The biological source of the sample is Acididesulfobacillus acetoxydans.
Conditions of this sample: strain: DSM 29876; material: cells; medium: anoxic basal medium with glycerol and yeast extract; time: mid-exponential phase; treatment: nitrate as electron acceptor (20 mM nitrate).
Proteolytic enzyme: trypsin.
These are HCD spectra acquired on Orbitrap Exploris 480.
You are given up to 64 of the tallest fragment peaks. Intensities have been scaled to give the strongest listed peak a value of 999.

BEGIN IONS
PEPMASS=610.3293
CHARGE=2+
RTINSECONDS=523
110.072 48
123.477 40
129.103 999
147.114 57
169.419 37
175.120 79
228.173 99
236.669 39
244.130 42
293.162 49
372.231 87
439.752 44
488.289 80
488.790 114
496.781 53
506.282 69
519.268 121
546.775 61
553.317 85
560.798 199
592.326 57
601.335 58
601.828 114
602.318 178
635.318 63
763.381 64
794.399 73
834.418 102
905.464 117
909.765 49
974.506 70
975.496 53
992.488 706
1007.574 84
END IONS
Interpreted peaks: y1 +R = 175.120, y4 +SML = 506.282, y5 +E = 635.318, y6 +Q = 763.381, y7 +A = 834.418, y8 +A = 905.464, y9 +S = 992.488, y10++ +K = 560.798, b2 +VK = 228.173, p-H2O++ = 601.335
Candidate: VKSAAQESMLR (99%)
Precursor mass error: +4.1 ppm
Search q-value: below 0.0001
Protein: Cobyrinate a,c-diamide synthase (cbiA, A0A8S0WZD9)
Protein positions: 152-162
Species: Acididesulfobacillus acetoxydans
Precursor neutral mass: 1218.644 Da